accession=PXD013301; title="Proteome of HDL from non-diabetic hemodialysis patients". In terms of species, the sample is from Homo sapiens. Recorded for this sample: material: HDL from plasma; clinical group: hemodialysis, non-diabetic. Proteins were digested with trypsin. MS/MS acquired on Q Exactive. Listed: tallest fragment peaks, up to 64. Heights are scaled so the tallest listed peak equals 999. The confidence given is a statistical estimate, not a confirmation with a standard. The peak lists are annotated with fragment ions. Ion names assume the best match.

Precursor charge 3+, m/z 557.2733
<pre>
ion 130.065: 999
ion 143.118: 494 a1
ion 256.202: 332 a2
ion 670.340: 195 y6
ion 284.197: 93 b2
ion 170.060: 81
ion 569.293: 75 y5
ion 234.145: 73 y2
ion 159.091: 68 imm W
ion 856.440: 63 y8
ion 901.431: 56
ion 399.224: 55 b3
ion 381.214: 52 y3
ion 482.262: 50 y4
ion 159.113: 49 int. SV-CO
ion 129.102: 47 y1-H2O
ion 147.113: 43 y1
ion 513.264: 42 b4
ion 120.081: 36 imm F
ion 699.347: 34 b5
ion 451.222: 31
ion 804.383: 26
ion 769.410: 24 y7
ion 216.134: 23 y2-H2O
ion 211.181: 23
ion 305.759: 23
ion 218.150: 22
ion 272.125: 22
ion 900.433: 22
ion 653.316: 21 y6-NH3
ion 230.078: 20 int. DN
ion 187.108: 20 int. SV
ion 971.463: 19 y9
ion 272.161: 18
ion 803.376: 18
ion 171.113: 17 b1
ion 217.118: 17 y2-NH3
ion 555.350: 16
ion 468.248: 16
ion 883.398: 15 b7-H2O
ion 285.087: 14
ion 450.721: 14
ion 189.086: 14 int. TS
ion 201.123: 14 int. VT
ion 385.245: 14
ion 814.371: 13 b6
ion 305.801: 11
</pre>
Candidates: {"[+57.0215]-LLDNWDSVTSTFSK": 0.90}
Modified residues: carbamidomethylation on the N-terminus | Calculated monoisotopic mass: 1668.7995 Da | Mass error: -0.9 ppm | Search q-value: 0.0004 | Precursor neutral mass: 1668.798 Da | Order taken from the database: none